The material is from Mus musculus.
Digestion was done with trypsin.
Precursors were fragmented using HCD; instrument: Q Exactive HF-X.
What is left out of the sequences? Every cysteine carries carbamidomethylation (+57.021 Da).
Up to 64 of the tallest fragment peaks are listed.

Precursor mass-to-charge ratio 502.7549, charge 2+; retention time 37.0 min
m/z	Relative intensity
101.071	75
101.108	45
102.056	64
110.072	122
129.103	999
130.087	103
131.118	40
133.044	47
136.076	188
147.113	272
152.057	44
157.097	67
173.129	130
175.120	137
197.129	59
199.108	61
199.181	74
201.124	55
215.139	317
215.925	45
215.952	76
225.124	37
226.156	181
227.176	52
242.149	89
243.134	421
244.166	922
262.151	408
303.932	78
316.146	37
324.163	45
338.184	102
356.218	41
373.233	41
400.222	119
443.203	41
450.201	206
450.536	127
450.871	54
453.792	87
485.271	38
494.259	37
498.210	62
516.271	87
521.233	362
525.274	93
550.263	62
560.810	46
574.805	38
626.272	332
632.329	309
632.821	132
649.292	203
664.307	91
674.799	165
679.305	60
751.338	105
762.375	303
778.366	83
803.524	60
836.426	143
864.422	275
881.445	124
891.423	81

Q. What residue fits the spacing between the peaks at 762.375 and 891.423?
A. Gap 129.048: glutamate (E), residue mass 129.043.

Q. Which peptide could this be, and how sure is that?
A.
  LELQGSN[+0.9840]SR	very high, 98%

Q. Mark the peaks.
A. 101.071 -> immonium Q | 102.056 -> immonium E | 175.120 -> y1 | 215.139 -> a2 | 225.124 -> b2-18 | 243.134 -> b2 | 262.151 -> y2 | 316.146 -> y6-18^2+ | 356.218 -> b3 | 521.233 -> y5 | 649.292 -> y6 | 762.375 -> y7 | 891.423 -> y8